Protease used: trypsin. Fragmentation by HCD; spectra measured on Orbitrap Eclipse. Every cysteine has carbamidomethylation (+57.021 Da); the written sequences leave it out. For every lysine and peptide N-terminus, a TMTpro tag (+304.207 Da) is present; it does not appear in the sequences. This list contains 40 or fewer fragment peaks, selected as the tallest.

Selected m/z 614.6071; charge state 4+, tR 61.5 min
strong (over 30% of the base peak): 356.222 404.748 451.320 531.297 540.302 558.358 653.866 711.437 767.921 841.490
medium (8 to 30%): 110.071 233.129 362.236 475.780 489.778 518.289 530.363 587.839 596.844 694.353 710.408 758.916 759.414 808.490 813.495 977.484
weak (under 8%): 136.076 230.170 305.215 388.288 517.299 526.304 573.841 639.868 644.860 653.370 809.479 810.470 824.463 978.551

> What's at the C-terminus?
Lysine [K].

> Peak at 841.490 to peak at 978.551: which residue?
It works out to 137.061, which fits histidine (H) (residue mass 137.059).

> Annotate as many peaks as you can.
ion	m/z
y1	451.320
y3	711.437
y3++	356.222
y4	808.490
y4++	404.748
b1	362.236
b3	558.358
b5	841.490
b6	978.551
b6++	489.778
b7++	540.302
b8++	596.844
b9++	653.866
b10++	710.408
b11++	767.921
b12++	824.463
b7-H2O++	531.297
b8-H2O++	587.839
b9-H2O++	644.860
b11-H2O++	758.916
b11-NH3++	759.414
a3	530.363
a5	813.495
immonium H	110.071
immonium Y	136.076
whole tag	305.215

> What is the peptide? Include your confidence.
  GPVPWHTINLDLPPYK: 0.99

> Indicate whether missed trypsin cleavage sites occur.
No missed sites.